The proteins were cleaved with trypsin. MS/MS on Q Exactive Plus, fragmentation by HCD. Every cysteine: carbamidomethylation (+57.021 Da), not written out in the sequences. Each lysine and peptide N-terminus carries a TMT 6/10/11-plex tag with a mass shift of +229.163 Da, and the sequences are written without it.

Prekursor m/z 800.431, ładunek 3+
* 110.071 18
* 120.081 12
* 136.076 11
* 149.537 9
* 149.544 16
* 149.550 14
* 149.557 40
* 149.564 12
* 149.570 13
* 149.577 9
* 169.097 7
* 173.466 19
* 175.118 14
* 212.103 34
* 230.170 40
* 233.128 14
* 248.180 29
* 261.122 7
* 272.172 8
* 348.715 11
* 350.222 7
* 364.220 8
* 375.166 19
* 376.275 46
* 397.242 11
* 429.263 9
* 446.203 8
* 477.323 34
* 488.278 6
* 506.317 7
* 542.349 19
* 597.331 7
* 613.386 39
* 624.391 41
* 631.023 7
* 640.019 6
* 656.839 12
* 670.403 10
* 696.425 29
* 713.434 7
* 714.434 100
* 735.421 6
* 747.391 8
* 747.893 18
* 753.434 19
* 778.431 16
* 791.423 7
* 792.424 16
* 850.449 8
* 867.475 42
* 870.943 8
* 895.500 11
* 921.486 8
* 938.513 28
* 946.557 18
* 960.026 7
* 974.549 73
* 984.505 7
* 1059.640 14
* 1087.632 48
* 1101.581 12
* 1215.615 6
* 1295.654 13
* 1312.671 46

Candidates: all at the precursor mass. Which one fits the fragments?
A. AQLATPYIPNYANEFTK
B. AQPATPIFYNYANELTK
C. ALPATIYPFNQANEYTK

Selected: A, AQLATPYIPNYANEFTK. Matched b and y ions: 16 for A, 3 for B and 2 for C.

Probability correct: 90%
Fragment assignments:
376.275 y1
477.323 y2
624.391 y3
753.434 y4
867.475 y5
938.513 y6
1101.581 y7
1215.615 y8
1312.671 y9
656.839 y9++
429.263 b2
542.349 b3
613.386 b4
714.434 b5
974.549 b7
1087.632 b8
735.421 y4-H2O
850.449 y5-NH3
921.486 y6-NH3
1295.654 y9-NH3
696.425 b5-H2O
946.557 a7
1059.640 a8
212.103 PN internal
233.128 PY-CO internal
261.122 PY internal
375.166 PNY internal
446.203 PNYA internal
120.081 immonium F
136.076 immonium Y
230.170 tag ion